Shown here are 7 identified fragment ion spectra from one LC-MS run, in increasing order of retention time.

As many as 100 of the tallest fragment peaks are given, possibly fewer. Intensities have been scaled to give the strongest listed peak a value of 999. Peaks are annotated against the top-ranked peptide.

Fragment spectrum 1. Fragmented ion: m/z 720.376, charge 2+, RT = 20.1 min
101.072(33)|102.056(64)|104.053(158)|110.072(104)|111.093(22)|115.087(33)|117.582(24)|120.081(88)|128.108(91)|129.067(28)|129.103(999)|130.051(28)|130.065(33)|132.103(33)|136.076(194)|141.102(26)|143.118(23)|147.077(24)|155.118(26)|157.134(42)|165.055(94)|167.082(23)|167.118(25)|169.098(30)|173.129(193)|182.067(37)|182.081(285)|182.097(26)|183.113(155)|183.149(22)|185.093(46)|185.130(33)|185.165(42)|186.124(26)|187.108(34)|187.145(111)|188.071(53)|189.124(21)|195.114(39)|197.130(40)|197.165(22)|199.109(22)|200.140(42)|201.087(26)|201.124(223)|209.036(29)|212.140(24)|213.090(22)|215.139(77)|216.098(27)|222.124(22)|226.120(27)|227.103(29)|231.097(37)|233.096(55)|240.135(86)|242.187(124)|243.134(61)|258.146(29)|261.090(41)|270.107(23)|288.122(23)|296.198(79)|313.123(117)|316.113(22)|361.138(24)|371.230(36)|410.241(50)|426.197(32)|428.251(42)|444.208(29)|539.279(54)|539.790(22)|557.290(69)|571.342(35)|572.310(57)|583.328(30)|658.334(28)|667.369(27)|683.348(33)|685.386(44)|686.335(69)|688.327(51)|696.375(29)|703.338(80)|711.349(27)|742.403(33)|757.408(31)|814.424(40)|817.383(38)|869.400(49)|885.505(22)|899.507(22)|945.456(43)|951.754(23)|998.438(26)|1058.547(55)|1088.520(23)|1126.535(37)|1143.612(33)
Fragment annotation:
182.081	y1 +Y
313.123	y2 +M
683.348	y5 +KLE
869.400	y7 +GE
998.438	y8 +E
1126.535	y9 +K
201.124	b2 +VT
571.342	b5 +LKE
757.408	b7 +GE
885.505	b8 +K
426.197	y7-H2O²⁺
183.113	b2-H2O
296.198	b3-H2O
173.129	a2
316.113	int. EGE
371.230	int. LKE
428.251	int. LKEG
444.208	int. KEGE
102.056	imm E
104.053	imm M
136.076	imm Y
Assignment: VTLKEGEKLEMY - 0.99
Calculated mass: 1438.7378 Da; Explained intensity: 31%; Protein: Large ribosomal subunit protein uL23 (rplW, A0A0K2G9I7); Location: 83-94; Measured neutral mass: 1438.737 Da

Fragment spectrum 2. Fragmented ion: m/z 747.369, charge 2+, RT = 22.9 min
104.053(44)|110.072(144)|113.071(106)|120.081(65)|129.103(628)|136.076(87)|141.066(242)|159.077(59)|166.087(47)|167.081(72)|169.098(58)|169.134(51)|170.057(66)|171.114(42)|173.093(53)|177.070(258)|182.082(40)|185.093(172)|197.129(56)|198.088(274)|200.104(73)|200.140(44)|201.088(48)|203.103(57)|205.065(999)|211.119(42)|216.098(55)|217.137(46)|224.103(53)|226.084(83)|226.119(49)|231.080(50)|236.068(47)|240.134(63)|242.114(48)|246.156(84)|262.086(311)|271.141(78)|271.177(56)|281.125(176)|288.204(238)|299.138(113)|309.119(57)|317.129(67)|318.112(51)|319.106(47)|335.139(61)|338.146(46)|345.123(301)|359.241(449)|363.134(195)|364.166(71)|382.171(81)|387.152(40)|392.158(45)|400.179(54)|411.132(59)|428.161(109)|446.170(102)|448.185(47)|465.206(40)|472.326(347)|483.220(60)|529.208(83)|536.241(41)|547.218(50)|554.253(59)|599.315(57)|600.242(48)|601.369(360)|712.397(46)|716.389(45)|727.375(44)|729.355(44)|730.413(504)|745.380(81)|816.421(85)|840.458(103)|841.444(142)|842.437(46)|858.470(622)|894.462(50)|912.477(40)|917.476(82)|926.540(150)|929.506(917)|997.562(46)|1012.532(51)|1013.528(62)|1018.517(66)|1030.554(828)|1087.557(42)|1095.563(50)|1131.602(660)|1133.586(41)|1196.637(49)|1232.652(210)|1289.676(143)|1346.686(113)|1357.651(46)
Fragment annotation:
288.204	y2 +RL
359.241	y3 +A
472.326	y4 +I
601.369	y5 +E
730.413	y6 +E
858.470	y7 +Q
929.506	y8 +A
1030.554	y9 +T
1131.602	y10 +T
1232.652	y11 +T
1289.676	y12 +G
1346.686	y13 +G
205.065	b2 +M(+15.99)G
262.086	b3 +G
363.134	b4 +T
271.177	y2-NH3
712.397	y6-H2O
840.458	y7-H2O
841.444	y7-NH3
912.477	y8-NH3
1013.528	y9-NH3
141.066	b2-CH4SO
198.088	b3-CH4SO
299.138	b4-CH4SO
345.123	b4-H2O
446.170	b5-H2O
547.218	b6-H2O
177.070	a2
335.139	a4
159.077	int. GT
173.093	int. TA
185.093	int. TT-H2O
200.104	int. AQ
203.103	int. TT
216.098	int. GGT
387.152	int. QEE
104.053	imm M
Assignment: M(+15.99)GGTTTAQEEIARL - 0.99
Calculated mass: 1492.7192 Da; Explained intensity: 67%; Protein: OmpA-like domain-containing protein (NITMOv2_2507, A0A0K2GD97); Location: 205-218; Measured neutral mass: 1492.723 Da

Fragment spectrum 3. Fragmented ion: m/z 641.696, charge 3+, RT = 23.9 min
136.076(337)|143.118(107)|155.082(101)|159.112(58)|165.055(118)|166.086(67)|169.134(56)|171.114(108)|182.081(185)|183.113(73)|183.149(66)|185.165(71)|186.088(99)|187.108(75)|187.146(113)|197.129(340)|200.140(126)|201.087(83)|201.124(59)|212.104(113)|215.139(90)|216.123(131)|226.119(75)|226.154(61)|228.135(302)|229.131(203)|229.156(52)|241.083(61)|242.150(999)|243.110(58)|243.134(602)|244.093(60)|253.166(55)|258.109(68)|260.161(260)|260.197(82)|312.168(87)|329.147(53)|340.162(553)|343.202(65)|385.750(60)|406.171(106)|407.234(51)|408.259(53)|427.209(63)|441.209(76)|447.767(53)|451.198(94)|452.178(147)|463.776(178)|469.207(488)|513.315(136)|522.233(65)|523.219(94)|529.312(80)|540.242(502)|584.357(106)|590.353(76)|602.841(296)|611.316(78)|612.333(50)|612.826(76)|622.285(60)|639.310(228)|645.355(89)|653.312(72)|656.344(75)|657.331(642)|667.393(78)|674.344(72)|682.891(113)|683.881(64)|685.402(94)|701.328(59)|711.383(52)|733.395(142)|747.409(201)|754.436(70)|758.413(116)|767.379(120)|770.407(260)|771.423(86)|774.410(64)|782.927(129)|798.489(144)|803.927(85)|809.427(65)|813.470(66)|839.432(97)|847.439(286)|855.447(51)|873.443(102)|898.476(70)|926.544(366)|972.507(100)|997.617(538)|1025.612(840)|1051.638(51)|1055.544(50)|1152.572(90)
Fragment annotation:
260.161	y2 +QL
898.476	y9
584.357	b5
685.402	b6 +T
343.202	b6²⁺
798.489	b7 +I
926.544	b8 +Q
463.776	b8²⁺
1025.612	b9 +V
513.315	b9²⁺
590.353	b11²⁺ +PG
682.891	b13²⁺ +GQ
747.409	b14²⁺ +E
782.927	b15²⁺ +A
242.150	y2-H2O
243.134	y2-NH3
667.393	b6-H2O
774.410	b15-NH3²⁺
997.617	a9
212.104	int. PGG
243.110	int. GGQ
329.147	int. QEA
340.162	int. PGGQ
469.207	int. PGGQE
540.242	int. PGGQEA
Assignment: RKVAETIQVPGGQEAVQL - 0.99
Calculated mass: 1922.0585 Da; Explained intensity: 45%; Protein: Stomatin-like protein 2 (Stoml, A0A0K2GK56); Location: 244-261; Measured neutral mass: 1922.066 Da

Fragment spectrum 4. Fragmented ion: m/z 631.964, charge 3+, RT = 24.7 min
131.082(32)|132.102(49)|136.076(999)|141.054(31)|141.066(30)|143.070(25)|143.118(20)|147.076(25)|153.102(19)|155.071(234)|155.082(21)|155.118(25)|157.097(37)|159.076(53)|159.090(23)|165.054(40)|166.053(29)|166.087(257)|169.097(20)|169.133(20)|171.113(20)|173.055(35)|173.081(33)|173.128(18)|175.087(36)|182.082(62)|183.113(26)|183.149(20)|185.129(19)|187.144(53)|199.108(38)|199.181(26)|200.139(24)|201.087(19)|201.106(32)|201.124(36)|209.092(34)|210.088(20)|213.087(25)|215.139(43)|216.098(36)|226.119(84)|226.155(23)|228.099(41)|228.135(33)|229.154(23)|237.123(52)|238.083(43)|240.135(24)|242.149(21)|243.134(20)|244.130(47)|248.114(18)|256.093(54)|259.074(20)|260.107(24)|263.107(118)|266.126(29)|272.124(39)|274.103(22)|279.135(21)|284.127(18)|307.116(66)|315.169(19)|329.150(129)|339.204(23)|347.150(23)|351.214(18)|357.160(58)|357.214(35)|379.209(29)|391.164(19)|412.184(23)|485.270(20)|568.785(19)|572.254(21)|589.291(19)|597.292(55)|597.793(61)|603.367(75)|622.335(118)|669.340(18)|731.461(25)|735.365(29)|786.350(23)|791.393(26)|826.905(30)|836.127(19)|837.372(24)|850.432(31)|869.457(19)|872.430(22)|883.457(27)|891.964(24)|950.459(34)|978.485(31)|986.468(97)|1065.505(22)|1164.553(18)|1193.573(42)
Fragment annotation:
166.087	y1 +F
329.150	y2 +Y
244.130	b2 +DK
357.214	b3 +L
485.270	b5 +GA
622.335	b6 +H
850.432	b8 +PM
978.485	b9 +Q
1065.505	b10 +S
568.785	b11²⁺ +A
1193.573	b12 +G
597.292	b12²⁺
412.184	y3-H2O
226.119	b2-H2O
339.204	b3-H2O
199.108	b4-NH3²⁺
131.082	int. SA-CO
141.066	int. SA-H2O
143.118	int. LG-CO
157.097	int. GV
159.076	int. SA
171.113	int. LG
173.055	int. DG
216.098	int. QS
228.135	int. AGV
242.149	int. LGA
256.093	int. DGT-H2O
260.107	int. MQ
266.126	int. GAH
272.124	int. GVD
274.103	int. DGT
315.169	int. SAGV
357.160	int. PMQ
379.209	int. LGAH
572.254	int. PMQSAG
136.076	imm Y
597.793	b12²⁺+i
Assignment: DKLGAHPMQSAGVDGTYF - 0.90
Calculated mass: 1892.8727 Da; Explained intensity: 55%; Protein: 1,4-alpha-glucan branching enzyme GlgB (glgB, A0A0K2GH17); Location: 35-52; Measured neutral mass: 1892.870 Da

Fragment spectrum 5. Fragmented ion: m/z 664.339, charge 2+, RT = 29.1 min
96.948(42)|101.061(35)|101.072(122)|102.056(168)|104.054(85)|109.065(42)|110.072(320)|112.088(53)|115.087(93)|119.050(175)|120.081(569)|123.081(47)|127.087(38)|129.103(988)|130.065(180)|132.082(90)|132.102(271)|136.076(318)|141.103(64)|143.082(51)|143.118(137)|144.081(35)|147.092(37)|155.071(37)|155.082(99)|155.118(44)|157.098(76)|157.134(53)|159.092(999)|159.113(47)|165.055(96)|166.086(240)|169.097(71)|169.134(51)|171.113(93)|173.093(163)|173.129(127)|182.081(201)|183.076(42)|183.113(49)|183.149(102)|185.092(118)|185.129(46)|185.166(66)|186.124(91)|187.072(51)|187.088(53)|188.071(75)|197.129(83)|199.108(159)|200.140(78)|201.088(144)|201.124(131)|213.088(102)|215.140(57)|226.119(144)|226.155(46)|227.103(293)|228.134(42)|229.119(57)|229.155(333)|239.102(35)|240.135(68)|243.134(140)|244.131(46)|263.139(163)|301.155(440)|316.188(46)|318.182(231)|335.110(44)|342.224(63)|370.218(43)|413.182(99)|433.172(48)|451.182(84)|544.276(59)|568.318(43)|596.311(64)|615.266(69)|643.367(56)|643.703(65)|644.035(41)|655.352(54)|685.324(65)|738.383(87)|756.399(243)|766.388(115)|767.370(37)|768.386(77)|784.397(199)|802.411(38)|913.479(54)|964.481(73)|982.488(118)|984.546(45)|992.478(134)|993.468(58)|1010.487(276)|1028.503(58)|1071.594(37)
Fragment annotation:
132.102	y1 +L
318.182	y2 +W
544.276	y4 +PE
913.479	y8
1028.503	y9 +D
201.088	b2 +EA
685.324	b7
784.397	b8 +V
1010.487	b10 +PE
183.076	b2-H2O
766.388	b8-H2O
767.370	b8-NH3
992.478	b10-H2O
993.468	b10-NH3
102.056	a1
173.093	a2
756.399	a8
982.488	a10
370.218	int. GRGV
413.182	int. PEW
112.088	imm R-NH3
159.092	imm W
Assignment: EAVDGRGVPEWL - 0.99
Calculated mass: 1326.6568 Da; Explained intensity: 29%; Protein: Small ribosomal subunit protein uS4 (rpsD, A0A0K2G9P3); Location: 162-173; Measured neutral mass: 1326.663 Da

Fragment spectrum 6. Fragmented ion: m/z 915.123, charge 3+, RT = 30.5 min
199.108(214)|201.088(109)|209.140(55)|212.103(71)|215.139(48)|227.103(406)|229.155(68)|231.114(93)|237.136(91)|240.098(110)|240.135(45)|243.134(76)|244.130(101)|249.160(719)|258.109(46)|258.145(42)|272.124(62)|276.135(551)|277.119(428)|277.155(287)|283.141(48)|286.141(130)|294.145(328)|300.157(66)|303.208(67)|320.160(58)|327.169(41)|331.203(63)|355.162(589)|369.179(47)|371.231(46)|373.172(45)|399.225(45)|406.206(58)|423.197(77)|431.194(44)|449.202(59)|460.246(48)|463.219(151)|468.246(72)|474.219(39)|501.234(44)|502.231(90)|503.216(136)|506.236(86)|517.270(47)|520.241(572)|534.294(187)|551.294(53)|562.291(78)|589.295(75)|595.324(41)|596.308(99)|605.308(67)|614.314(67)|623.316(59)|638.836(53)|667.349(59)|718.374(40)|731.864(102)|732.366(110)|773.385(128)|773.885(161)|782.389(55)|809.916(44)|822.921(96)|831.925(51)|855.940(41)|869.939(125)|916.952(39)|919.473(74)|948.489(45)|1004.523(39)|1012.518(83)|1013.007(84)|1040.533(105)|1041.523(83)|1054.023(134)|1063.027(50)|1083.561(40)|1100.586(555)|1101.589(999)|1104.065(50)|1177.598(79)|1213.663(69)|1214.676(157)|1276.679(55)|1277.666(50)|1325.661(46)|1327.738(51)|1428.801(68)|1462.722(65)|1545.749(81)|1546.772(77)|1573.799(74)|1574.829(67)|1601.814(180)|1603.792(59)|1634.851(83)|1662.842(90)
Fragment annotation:
294.145	y2 +QF
520.241	y4 +PE
277.155	b2 +YL
463.219	b4 +EG
562.291	b5 +V
773.385	b7 +PN
1601.814	b14
869.939	b15²⁺ +H
919.473	b16²⁺ +V
1063.027	b19²⁺ +GET
276.135	y2-H2O
277.119	y2-NH3
502.231	y4-H2O
503.216	y4-NH3
1054.023	b19-H2O²⁺
249.160	a2
534.294	a5
286.141	int. EGV
300.157	int. LEG
355.162	int. PEQ
399.225	int. LEGV
423.197	int. HVGE
Assignment: YLEGVPNVQRMNTVHVGETVPEQF - 0.90
Calculated mass: 2742.3435 Da; Explained intensity: 42%; Protein: Bacterioferritin (bfrB, A0A0K2G8K8); Location: 64-87; Measured neutral mass: 2742.347 Da
Apparently also in the isolation window: AEAQTLIPGGVNSPVRAF, 2+, precursor 914.00. Ions: b2 201.088, b3 272.124, b5 501.234, b6 614.314, y11 1100.586

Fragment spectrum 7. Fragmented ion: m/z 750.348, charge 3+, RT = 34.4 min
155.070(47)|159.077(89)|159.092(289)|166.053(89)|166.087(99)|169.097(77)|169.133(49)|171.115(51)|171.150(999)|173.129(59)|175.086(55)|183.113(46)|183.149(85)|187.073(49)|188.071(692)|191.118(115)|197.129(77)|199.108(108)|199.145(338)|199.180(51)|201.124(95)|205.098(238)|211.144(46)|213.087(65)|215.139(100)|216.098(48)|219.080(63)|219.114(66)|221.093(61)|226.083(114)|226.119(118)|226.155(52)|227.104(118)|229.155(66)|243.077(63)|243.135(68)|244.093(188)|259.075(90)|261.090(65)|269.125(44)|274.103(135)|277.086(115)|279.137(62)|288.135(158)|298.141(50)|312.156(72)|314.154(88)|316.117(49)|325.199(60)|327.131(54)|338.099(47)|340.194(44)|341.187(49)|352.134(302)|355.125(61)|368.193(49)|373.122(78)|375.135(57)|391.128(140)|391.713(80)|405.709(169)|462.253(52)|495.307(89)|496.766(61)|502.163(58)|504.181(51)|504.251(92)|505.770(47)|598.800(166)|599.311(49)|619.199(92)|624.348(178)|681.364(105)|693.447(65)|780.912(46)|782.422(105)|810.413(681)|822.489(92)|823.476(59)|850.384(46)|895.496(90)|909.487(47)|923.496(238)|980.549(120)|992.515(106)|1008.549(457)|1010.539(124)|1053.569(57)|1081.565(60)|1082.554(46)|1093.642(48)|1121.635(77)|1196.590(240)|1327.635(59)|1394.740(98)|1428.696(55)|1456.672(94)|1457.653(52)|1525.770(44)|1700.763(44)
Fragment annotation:
205.098	y1 +W
352.134	y2 +M(+15.99)
199.145	b2 +VV
693.447	b7
822.489	b8 +E
1008.549	b10 +GE
1121.635	b11 +I
1394.740	b14 +SAD
1525.770	b15 +M
288.135	y2-CH4SO
171.150	a2
980.549	a10
1093.642	a11
274.103	int. SAD
316.117	int. EGE
325.199	int. PAR
373.122	int. NEM(+15.99)-H2O
375.135	int. MEN
391.128	int. NEM(+15.99)
495.307	int. PARAV
504.181	int. MENE
624.348	int. PARAVE
159.092	imm W
Assignment: VVPARAVEGEISADMENEM(+15.99)W - 0.90
Calculated mass: 2248.0140 Da; Explained intensity: 36%; Protein: Putative Nitrite oxidoreductase, cytochrome c containing membrane subunit (NITMOv2_3640, A0A0K2GHE3); Location: 308-327; Measured neutral mass: 2248.022 Da

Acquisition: The specimen is from Nitrospira moscoviensis. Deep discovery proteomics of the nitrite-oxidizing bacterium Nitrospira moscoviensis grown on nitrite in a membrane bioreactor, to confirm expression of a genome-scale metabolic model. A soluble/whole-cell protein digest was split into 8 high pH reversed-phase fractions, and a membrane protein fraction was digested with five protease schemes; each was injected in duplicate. Experimental condition: strain: M-1; genome: NZ_CP011801.1; material: cells; medium: NOB mineral salts medium with nitrite; setting: membrane bioreactor, steady state; extract: membrane protein fraction (DDM solubilised). Digest: chymotrypsin. The peptides were measured on Q Exactive.